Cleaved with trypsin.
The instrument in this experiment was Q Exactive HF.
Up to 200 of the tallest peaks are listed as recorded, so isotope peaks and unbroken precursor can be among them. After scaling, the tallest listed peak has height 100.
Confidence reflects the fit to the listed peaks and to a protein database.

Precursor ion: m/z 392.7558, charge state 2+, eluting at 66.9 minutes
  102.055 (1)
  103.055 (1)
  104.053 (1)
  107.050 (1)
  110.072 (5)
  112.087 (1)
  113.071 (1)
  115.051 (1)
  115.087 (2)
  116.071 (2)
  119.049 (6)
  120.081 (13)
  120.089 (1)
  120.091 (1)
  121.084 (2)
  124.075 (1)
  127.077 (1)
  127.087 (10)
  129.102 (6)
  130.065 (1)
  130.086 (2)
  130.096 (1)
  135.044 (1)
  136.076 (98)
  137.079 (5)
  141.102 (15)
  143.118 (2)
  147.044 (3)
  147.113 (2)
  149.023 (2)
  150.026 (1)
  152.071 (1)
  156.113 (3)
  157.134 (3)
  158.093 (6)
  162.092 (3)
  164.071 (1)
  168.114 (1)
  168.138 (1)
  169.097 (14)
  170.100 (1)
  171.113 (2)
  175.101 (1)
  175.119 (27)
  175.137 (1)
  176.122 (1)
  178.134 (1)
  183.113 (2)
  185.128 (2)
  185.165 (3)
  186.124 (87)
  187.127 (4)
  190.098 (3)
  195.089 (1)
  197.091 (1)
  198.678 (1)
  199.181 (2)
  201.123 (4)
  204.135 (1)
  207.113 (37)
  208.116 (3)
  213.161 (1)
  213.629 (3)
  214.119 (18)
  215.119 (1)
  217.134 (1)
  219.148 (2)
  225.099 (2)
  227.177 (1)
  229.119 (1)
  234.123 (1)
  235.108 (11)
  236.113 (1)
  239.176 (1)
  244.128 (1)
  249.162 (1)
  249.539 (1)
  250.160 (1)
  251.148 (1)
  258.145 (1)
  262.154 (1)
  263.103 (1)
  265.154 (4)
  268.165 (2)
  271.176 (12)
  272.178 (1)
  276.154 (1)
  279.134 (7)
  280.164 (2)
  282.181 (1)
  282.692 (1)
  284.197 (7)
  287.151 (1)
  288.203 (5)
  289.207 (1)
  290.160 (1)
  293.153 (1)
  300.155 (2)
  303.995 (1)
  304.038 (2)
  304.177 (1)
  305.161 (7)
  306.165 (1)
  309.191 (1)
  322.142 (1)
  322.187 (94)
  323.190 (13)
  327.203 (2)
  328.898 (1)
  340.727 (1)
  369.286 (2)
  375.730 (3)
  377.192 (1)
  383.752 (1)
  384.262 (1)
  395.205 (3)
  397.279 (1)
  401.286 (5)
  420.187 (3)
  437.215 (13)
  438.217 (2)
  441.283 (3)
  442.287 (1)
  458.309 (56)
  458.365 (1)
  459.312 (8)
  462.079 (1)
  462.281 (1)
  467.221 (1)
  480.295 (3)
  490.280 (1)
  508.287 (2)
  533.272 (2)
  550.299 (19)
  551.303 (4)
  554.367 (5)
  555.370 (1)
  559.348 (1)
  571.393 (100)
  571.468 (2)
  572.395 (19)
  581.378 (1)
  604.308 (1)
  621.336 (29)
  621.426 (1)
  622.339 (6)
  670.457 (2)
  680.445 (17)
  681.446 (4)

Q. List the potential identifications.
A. NVIGIIR
Est. probability: 99%

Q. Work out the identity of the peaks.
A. y1 +R = 175.119; y2 +I = 288.203; y3 +I = 401.286; y4 +G = 458.309; y5 +I = 571.393; y6 +V = 670.457; b2 +NV = 214.119; b3 +I = 327.203; y1-NH3 = 158.093; y2-NH3 = 271.176; y3-NH3 = 384.262; y4-NH3 = 441.283; y5-NH3 = 554.367; b2-NH3 = 197.091; b3-H2O = 309.191; a2 = 186.124; prec-H2O^2 = 383.752; internal IGI = 284.197; internal IGII = 397.279; imm. R-NH3 = 112.087; y1 iso1 = 176.122; a2 iso1 = 187.127; y2-NH3 iso1 = 272.178; y2 iso1 = 289.207; y4-NH3 iso1 = 442.287; y4 iso1 = 459.312; y5-NH3 iso1 = 555.370; y5 iso1 = 572.395

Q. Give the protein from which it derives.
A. Methyl-accepting transducer domain-containing protein (HCBAA847_0440, A0AAI8MMK2), residues 579 to 585; the same sequence is also encoded elsewhere (other genes: 8).

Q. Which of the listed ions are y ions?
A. y1, y2, y3, y4, y5 and y6.

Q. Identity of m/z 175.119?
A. Ion y1 is the peak at m/z 175.119: the last residue (R), charge 1+.